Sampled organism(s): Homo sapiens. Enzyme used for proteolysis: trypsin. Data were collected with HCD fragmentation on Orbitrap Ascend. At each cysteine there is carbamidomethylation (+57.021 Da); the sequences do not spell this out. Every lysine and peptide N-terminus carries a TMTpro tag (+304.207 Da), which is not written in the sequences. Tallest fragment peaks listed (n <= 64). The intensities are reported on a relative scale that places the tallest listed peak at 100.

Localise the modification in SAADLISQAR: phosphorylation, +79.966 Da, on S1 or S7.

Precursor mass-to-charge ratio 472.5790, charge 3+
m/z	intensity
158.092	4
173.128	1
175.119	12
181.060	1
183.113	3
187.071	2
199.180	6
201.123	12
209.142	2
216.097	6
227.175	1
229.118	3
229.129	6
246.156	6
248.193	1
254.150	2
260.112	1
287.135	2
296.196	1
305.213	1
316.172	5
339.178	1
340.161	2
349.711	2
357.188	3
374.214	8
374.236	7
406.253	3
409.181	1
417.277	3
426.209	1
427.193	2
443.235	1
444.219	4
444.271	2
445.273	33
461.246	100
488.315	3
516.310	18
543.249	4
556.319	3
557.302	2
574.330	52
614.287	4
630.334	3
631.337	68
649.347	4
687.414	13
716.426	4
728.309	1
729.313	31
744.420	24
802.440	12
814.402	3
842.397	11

S1 carries the modification: S[+79.9663]AADLISQAR. S1 accounts for y4 at 461.246, y5 at 574.330 and b4 at 729.313, which S7 cannot do.

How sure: 99%
Peak identities: 461.246: y4, 631.337: b4-98, 574.330: y5, 445.273: b2-98, 729.313: b4, 744.420: b5-98, 516.310: b3-98, 687.414: y6, 802.440: y7, 175.119: y1, 201.123: IS internal, 842.397: b5, 374.214: y3, 216.097: SQ internal, 229.129: y2-17, 199.180: LI-28 internal, 246.156: y2, 614.287: b3, 444.219: a1, 158.092: y1-17, 543.249: b2, 183.113: IS-18 internal, 556.319: y5-18, 814.402: a5, 229.118: DL internal, 357.188: y3-17, 287.135: SQA internal, 557.302: y5-17, 187.071: AD internal, 443.235: y4-18, 305.213: cleaved tag, 173.128: IS-28 internal, 227.175: LI internal